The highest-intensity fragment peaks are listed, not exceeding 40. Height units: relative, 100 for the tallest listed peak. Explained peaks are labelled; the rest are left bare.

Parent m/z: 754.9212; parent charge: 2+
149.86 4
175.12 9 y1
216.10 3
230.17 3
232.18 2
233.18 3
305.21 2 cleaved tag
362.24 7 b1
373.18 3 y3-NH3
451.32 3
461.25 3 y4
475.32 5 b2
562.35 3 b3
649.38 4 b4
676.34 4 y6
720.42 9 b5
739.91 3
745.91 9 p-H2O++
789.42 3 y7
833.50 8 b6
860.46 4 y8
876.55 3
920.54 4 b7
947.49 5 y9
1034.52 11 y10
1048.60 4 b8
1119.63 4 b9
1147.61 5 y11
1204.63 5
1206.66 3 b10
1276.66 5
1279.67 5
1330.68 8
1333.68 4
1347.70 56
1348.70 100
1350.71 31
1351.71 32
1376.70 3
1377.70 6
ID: [TMTpro]-GLSSALSQASQR (0.99)
Molecular formula: C56[13C]7H110N18[15N]2O22 | Theoretical neutral mass: 1507.8279 Da | Explained intensity: 28% | Cleavages seen: 11 of 11 | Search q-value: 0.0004 | Protein match: Probable leucine--tRNA ligase, mitochondrial (Lars2, Q8VDC0) | Observed mass: 1507.828 Da | Peptide ends: one end was not made by the enzyme | Residues the ladder does not order: none

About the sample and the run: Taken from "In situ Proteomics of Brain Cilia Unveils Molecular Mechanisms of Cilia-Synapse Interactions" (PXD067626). The sample was obtained from Mus musculus. Conditions of this sample: extract: streptavidin-enriched biotinylated proteins; fraction: fraction 9. The digesting enzyme was trypsin. Precursor fragmentation: HCD.